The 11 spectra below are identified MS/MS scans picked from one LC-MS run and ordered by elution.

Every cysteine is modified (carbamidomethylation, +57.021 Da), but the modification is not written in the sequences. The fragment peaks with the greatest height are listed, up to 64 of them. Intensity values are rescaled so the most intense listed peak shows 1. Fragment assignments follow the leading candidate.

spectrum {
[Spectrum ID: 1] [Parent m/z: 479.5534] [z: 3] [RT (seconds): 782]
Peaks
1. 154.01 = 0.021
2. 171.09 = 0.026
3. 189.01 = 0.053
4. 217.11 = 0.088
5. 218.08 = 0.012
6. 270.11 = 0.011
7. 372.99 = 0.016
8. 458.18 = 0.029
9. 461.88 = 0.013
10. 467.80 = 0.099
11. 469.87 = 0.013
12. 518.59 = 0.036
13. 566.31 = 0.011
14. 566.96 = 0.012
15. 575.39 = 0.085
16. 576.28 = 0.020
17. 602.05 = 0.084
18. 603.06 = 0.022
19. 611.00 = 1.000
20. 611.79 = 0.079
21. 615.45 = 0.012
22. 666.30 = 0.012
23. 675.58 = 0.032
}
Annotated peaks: 467.80: y8²⁺ | 518.59: y9²⁺ | 575.39: y10²⁺ | 611.00: y11²⁺ | 675.58: y12²⁺ | 217.11: b2 | 602.05: y11-H2O²⁺ | 189.01: a2
Sequence: SEANTGHMEGYLK (prob. 90%)
Calculated monoisotopic mass: 1435.6402 Da
Bonds covered: 5 of 12

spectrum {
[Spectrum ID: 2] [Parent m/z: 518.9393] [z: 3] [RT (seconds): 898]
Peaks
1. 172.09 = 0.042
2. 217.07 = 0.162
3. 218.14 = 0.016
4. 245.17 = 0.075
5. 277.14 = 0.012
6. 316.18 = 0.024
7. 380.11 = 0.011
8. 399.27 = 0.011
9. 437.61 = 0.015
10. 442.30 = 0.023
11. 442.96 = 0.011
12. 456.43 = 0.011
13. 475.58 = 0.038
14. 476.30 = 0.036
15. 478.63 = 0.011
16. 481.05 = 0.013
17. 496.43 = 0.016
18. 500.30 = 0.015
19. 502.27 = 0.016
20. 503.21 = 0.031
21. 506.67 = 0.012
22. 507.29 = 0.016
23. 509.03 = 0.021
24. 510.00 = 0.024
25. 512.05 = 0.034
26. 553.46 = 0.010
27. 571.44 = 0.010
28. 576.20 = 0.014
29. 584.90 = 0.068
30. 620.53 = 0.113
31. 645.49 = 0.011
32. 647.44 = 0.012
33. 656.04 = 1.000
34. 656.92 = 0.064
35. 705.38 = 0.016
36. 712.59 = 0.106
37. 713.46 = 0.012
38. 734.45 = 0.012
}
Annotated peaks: 584.90: y10²⁺ | 620.53: y11²⁺ | 656.04: y12²⁺ | 712.59: y13²⁺ | 475.58: y13³⁺ | 245.17: b2 | 316.18: b3 | 217.07: a2
Sequence: MIAAQEQSHLATVR (prob. 90%)
Calculated monoisotopic mass: 1553.7984 Da
Bonds covered: 4 of 13

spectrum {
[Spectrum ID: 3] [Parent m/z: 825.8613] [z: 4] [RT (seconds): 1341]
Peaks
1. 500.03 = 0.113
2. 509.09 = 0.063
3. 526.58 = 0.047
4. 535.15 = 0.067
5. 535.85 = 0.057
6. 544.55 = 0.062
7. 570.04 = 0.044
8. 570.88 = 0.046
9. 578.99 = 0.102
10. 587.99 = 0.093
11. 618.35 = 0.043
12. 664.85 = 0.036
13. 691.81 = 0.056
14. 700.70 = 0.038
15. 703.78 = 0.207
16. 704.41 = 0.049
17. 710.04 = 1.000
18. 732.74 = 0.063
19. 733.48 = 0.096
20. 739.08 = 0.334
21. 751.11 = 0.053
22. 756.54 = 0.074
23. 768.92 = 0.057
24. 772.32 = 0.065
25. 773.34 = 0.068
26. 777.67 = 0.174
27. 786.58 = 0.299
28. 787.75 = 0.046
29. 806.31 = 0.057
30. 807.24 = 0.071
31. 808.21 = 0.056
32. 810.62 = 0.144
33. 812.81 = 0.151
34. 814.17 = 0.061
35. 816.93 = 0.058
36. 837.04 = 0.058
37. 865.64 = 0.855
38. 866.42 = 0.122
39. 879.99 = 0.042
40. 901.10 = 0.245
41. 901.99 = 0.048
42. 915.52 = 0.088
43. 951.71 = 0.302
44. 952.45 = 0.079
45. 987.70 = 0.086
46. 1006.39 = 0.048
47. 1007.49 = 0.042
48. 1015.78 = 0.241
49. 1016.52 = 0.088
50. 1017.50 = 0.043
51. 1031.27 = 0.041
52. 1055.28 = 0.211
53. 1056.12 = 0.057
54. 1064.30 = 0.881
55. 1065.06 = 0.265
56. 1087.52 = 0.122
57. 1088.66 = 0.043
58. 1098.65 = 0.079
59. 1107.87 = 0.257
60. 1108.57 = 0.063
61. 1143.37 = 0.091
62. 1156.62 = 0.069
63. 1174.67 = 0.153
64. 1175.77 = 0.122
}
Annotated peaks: 915.52: y7 | 865.64: y16²⁺ | 901.10: y17²⁺ | 951.71: y18²⁺ | 1015.78: y20²⁺ | 710.04: y21³⁺ | 739.08: y22³⁺ | 1143.37: y23²⁺ | 1016.52: b10 | 664.85: b14²⁺ | 786.58: b17²⁺ | 587.99: b12²⁺ or y10²⁺ | 1064.30: y21²⁺ or b23²⁺ | 1087.52: y9 or b11 | 1107.87: y22²⁺ or b24²⁺ | 1174.67: y10 or b12 | 1017.50: b10 M+1
Sequence: RSENANGDATASPGATAGENPASSGDWASHMQR (prob. 90%)
Calculated monoisotopic mass: 3299.4246 Da
Bonds covered: 9 of 32

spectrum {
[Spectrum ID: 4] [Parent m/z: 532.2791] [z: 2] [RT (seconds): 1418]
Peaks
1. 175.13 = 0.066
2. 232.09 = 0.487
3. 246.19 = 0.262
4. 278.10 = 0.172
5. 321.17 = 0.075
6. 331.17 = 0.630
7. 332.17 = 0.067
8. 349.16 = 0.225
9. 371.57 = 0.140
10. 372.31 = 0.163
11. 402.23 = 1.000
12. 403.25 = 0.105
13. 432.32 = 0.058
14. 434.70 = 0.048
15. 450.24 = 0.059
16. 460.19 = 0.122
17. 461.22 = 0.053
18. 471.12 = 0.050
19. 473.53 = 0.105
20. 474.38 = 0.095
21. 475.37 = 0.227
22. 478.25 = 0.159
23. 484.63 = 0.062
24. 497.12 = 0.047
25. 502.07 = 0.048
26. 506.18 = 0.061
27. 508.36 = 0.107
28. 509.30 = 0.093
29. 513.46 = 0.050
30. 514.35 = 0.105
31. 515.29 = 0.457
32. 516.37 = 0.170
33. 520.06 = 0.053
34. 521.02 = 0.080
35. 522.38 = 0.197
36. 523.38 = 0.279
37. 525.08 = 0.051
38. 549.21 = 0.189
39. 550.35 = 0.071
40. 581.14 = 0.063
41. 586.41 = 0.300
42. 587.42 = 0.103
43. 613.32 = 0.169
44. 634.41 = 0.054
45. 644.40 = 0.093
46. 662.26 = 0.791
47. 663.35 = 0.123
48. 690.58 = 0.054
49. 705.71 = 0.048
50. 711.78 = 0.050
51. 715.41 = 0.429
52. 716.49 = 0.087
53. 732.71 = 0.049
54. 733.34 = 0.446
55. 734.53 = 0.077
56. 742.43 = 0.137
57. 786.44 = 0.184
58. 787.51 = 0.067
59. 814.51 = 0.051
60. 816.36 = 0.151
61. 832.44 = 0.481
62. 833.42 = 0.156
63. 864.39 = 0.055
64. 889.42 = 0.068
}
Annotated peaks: 175.13: y1 | 232.09: y2 | 331.17: y3 | 402.23: y4 | 515.29: y5 | 586.41: y6 | 715.41: y7 | 786.44: y8 | 475.37: y9²⁺ | 278.10: b3 | 349.16: b4 | 478.25: b5 | 549.21: b6 | 662.26: b7 | 733.34: b8 | 832.44: b9 | 889.42: b10 | 460.19: b5-H2O | 814.51: b9-H2O | 321.17: a4 | 450.24: a5 | 634.41: a7 | 523.38: parent-H2O²⁺ | 403.25: y4 M+1 | 516.37: y5 M+1 | 550.35: b6 M+1 | 587.42: y6 M+1 | 663.35: b7 M+1 | 716.49: y7 M+1 | 734.53: b8 M+1 | 787.51: y8 M+1 | 833.42: b9 M+1
Sequence: GGYAEALAVGR (prob. 99%)
Calculated monoisotopic mass: 1062.5458 Da
Bonds covered: 9 of 10

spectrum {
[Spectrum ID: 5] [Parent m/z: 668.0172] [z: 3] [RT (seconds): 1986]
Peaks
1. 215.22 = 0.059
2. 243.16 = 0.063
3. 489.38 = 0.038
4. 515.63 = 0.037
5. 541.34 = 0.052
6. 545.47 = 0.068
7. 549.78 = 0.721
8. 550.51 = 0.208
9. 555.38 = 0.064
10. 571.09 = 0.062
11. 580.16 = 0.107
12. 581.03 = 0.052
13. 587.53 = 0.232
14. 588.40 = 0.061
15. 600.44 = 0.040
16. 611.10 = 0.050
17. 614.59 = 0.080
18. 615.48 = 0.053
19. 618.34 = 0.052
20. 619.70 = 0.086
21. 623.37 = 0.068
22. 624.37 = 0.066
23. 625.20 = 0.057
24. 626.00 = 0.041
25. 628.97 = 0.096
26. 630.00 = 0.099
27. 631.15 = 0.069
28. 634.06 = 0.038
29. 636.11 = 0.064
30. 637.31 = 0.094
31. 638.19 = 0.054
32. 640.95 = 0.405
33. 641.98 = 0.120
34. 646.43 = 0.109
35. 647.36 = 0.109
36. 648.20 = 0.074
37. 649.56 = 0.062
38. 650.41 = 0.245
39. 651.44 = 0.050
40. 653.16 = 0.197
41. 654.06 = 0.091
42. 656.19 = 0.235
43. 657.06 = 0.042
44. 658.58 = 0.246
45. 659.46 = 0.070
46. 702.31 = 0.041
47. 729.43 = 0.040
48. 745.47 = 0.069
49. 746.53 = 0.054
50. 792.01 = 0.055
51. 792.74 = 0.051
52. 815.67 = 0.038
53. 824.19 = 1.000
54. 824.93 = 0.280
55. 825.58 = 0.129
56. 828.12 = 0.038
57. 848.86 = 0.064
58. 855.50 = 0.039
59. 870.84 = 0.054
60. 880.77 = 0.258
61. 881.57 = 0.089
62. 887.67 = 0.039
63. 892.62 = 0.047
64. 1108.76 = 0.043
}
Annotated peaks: 580.16: y10²⁺ | 637.31: y11²⁺ | 824.19: y14²⁺ | 549.78: y14³⁺ | 880.77: y15²⁺ | 587.53: y15³⁺ | 243.16: b2 | 628.97: b11²⁺ | 215.22: a2
Sequence: EILPM[Oxidation]EDGKKVEEVLEK (prob. 90%)
Calculated monoisotopic mass: 2001.0340 Da
Bonds covered: 5 of 16

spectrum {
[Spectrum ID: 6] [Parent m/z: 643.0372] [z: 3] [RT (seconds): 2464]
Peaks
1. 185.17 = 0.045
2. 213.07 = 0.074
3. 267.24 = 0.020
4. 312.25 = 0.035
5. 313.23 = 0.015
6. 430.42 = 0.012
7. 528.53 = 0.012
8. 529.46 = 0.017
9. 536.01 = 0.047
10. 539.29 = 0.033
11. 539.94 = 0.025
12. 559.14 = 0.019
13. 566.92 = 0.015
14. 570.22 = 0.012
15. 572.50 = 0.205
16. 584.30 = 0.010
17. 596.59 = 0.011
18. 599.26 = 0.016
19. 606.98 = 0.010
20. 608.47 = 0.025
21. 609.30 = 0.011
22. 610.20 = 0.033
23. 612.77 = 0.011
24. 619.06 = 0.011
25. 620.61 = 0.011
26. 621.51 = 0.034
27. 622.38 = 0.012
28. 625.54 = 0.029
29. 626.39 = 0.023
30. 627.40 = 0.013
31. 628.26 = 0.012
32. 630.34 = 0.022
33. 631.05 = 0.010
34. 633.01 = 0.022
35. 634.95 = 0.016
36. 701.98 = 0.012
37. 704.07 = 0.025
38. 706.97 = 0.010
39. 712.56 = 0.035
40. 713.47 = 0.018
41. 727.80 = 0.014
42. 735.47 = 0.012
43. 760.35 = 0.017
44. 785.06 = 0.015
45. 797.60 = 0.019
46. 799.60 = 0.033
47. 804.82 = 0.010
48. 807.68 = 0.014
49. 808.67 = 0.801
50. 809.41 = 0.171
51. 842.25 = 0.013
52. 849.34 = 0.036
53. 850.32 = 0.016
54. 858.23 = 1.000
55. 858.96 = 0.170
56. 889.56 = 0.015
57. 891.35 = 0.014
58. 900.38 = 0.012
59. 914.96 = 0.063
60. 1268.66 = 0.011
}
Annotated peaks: 712.56: y6 | 536.01: y9²⁺ | 808.67: y14²⁺ | 858.23: y15²⁺ | 572.50: y15³⁺ | 914.96: y16²⁺ | 610.20: y16³⁺ | 213.07: b2 | 312.25: b3 | 608.47: b11²⁺ | 799.60: y14-H2O²⁺ | 185.17: a2 | 713.47: y6 M+1
Sequence: VIVPIHPTPNFPAHFIK (prob. 99%)
Calculated monoisotopic mass: 1926.0880 Da
Bonds covered: 5 of 16

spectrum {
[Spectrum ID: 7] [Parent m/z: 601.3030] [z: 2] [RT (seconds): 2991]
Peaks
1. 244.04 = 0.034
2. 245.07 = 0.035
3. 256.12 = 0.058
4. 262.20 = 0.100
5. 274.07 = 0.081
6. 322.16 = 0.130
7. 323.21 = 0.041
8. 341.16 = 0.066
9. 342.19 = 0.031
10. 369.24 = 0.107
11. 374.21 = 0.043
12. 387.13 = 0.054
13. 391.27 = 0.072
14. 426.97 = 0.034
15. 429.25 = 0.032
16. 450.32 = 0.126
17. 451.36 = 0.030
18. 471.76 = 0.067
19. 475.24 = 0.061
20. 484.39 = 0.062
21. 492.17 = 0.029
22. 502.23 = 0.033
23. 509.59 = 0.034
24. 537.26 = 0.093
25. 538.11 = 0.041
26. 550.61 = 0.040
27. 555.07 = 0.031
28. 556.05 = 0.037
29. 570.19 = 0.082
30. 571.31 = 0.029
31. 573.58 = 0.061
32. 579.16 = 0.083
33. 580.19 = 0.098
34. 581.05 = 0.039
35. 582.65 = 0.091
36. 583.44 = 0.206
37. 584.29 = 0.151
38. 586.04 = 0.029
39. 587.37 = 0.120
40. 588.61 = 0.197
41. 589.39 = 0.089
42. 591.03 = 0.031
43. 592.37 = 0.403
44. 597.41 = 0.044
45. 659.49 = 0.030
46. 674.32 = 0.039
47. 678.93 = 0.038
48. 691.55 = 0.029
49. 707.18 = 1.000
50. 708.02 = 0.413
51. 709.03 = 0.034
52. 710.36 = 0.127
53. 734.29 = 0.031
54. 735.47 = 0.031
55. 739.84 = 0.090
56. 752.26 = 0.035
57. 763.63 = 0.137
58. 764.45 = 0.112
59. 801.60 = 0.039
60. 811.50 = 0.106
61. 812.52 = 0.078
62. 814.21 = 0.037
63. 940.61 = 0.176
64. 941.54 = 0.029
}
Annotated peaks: 322.16: y2 | 450.32: y3 | 597.41: y4 | 710.36: y5 | 811.50: y6 | 940.61: y7 | 262.20: b2 | 391.27: b3 | 492.17: b4 | 245.07: b2-NH3 | 374.21: b3-NH3 | 475.24: b4-NH3 | 587.37: b5-H2O | 735.47: b6-NH3 | 592.37: parent-H2O²⁺ | 451.36: y3 M+1 | 941.54: y7 M+1
Sequence: FNETLFQFR (prob. 99%)
Calculated monoisotopic mass: 1200.5928 Da
Bonds covered: 6 of 8

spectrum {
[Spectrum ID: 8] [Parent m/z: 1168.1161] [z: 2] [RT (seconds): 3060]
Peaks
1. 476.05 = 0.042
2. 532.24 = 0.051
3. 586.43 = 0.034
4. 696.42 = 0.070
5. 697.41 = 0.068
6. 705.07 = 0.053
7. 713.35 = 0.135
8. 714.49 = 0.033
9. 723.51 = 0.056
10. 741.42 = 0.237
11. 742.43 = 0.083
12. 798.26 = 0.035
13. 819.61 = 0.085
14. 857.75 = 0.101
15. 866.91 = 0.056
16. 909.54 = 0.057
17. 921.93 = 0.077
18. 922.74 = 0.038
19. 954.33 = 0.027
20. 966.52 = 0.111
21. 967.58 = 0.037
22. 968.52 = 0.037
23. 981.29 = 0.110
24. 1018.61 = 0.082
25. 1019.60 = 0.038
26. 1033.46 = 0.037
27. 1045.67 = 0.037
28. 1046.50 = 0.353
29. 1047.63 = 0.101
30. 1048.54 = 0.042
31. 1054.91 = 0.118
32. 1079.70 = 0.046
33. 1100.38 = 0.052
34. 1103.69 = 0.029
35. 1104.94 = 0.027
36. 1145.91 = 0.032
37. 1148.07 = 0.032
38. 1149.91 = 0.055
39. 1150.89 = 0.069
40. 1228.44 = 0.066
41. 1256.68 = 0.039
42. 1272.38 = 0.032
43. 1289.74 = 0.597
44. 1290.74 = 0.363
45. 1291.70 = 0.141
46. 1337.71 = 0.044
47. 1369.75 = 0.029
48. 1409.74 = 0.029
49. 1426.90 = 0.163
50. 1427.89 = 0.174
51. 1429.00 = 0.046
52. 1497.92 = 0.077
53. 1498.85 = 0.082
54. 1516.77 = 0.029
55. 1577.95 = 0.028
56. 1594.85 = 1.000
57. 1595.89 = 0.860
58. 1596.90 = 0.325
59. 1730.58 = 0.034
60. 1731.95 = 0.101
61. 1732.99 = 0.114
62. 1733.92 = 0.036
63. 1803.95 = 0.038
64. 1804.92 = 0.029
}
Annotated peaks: 532.24: y4 | 819.61: y7 | 966.52: y8 | 1079.70: y9 | 1289.74: y11 | 1426.90: y12 | 1497.92: y13 | 1594.85: y14 | 1731.95: y15 | 981.29: y17²⁺ | 1054.91: y18²⁺ | 741.42: b7 | 909.54: b9 | 1046.50: b10 | 1256.68: b12 | 1369.75: b13 | 1516.77: b14 | 1803.95: b17 | 1409.74: y12-NH3 | 1577.95: y14-NH3 | 857.75: y15-H2O²⁺ | 586.43: b6-H2O | 723.51: b7-H2O | 1498.85: b14-H2O | 713.35: a7 | 1018.61: a10 | 742.43: b7 M+1 | 967.58: y8 M+1 | 1047.63: b10 M+1 | 1290.74: y11 M+1 | 1427.89: y12 M+1 | 1595.89: y14 M+1 | 1732.99: y15 M+1 | 1804.92: b17 M+1
Sequence: GAVFTQHPAHPLLFSAELFPR (prob. 99%)
Calculated monoisotopic mass: 2334.2273 Da
Bonds covered: 11 of 20

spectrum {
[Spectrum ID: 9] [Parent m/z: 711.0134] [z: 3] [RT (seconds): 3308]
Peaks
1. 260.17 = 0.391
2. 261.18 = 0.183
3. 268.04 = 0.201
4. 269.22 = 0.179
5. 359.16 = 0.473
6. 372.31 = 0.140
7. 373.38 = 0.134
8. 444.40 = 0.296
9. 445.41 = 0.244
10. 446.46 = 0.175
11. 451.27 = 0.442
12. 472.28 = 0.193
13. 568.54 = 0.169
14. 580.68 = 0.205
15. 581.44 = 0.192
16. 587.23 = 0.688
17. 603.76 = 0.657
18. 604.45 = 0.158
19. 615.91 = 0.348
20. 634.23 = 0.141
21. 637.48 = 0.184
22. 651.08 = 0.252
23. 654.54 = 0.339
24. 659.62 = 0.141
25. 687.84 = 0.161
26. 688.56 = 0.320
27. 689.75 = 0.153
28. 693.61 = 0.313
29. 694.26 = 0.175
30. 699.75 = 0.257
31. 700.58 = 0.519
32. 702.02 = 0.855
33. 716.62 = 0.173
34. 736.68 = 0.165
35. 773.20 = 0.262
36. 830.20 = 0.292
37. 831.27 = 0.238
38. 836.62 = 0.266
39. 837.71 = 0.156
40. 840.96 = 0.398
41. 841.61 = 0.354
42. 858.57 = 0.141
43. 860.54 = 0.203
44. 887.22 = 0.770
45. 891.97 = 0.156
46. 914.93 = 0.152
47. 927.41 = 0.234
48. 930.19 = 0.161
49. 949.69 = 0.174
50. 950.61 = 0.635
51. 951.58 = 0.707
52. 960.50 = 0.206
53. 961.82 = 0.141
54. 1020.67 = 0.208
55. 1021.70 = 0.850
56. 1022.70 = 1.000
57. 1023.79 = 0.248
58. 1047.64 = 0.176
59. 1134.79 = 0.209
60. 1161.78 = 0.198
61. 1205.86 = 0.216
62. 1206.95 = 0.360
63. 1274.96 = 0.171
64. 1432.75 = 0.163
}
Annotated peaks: 359.16: y3 | 472.28: y4 | 587.23: y5 | 700.58: y6 | 960.50: y8 | 580.68: y10²⁺ | 637.48: y11²⁺ | 840.96: y15²⁺ | 451.27: b3 | 858.57: b7 | 651.08: b11²⁺ | 716.62: b12²⁺ | 773.20: b13²⁺ | 887.22: b15²⁺
Sequence: WYTPPNVNQAEMIDIPSR (prob. 99%)
Calculated monoisotopic mass: 2130.0204 Da
Bonds covered: 9 of 17

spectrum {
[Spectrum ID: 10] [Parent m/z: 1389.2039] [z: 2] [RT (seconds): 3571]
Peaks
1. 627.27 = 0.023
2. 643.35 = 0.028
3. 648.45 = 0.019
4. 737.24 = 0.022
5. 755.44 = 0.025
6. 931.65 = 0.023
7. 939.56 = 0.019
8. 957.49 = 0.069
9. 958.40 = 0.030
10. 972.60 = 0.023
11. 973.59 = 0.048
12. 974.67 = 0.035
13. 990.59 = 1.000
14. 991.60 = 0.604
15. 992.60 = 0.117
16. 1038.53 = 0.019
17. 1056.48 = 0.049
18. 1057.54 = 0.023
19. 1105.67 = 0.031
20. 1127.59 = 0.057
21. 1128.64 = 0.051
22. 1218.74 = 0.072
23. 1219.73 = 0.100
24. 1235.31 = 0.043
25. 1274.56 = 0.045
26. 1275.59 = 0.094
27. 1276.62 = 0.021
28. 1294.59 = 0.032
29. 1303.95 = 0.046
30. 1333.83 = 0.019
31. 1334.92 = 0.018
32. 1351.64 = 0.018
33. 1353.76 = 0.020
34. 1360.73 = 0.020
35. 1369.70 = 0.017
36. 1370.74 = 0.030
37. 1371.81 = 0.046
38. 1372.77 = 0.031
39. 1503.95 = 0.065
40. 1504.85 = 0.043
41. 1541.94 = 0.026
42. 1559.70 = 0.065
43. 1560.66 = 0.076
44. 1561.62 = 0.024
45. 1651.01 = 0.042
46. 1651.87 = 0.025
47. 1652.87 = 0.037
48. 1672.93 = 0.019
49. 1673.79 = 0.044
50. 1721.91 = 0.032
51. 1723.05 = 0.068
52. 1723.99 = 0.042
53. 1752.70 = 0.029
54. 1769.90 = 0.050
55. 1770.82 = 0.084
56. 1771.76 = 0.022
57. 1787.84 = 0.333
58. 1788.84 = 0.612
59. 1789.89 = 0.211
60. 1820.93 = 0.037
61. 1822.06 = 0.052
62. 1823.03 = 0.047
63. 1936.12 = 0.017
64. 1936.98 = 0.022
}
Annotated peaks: 643.35: y5 | 990.59: y8 | 1105.67: y9 | 1218.74: y10 | 1333.83: y11 | 1503.95: y13 | 1651.01: y14 | 1721.91: y15 | 627.27: b6 | 755.44: b8 | 957.49: b10 | 1056.48: b11 | 1127.59: b12 | 1274.56: b13 | 1559.70: b16 | 1787.84: b18 | 972.60: y8-H2O | 973.59: y8-NH3 | 1038.53: b11-H2O | 1369.70: b14-H2O | 1769.90: b18-H2O | 1770.82: b18-NH3 | 958.40: b10 M+1 | 974.67: y8-NH3 M+1 | 991.60: y8 M+1 | 1057.54: b11 M+1 | 1128.64: b12 M+1 | 1334.92: y11 M+1 | 1504.85: y13 M+1 | 1560.66: b16 M+1 | 1651.87: y14 M+1 | 1771.76: b18-NH3 M+1
Sequence: ATHTSEGASDVAFIGDLDPHLLQNLR (prob. 90%)
Calculated monoisotopic mass: 2776.3780 Da
Bonds covered: 11 of 25

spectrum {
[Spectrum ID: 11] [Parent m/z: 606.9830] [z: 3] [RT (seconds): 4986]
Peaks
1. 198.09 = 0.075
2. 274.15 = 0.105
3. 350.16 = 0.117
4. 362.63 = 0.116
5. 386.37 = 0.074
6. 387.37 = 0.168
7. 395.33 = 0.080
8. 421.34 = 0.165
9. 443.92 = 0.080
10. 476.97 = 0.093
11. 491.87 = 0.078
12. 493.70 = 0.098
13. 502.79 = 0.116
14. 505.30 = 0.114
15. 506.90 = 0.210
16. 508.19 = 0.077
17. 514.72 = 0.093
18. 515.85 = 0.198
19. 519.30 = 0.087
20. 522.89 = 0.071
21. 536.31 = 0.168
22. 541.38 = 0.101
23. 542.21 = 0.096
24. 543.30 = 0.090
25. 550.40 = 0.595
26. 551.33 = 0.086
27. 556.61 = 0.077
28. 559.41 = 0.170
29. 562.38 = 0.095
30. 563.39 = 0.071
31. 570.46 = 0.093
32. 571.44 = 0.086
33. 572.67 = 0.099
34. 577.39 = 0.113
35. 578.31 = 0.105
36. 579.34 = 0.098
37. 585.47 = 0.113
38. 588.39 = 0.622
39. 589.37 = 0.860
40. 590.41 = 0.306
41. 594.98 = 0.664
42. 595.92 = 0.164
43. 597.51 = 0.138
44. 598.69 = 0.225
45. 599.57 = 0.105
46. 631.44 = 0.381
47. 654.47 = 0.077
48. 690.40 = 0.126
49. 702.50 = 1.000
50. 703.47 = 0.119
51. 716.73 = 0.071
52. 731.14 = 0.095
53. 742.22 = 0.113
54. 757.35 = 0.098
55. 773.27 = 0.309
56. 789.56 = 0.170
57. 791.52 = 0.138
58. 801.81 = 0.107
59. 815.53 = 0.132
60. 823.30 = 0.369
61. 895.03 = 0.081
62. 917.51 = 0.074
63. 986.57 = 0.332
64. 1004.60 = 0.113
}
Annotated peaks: 274.15: y2 | 387.37: y3 | 631.44: y5 | 702.50: y6 | 815.53: y7 | 515.85: y9²⁺ | 577.39: b5 | 690.40: b6 | 789.56: b7 | 395.33: b7²⁺ | 917.51: b8 | 1004.60: b9 | 502.79: b9²⁺ | 559.41: b10²⁺ | 594.98: b11²⁺ | 823.30: b15²⁺ | 556.61: y10-H2O²⁺ | 986.57: b9-H2O | 550.40: b10-H2O²⁺ | 703.47: y6 M+1
Sequence: CDSLTLVQSIADEIVR (prob. 99%)
Calculated monoisotopic mass: 1817.9193 Da
Bonds covered: 10 of 15

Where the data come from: Organism of origin: Trypanosoma brucei brucei TREU927. Sample details: strain: TREU927; material: affinity-purified mitoribosomal small subunit assembly intermediate. Digestion of the proteins employed trypsin. Instrument of acquisition: LTQ Orbitrap Elite. MS2 resolution: low (0.5 m/z tolerance).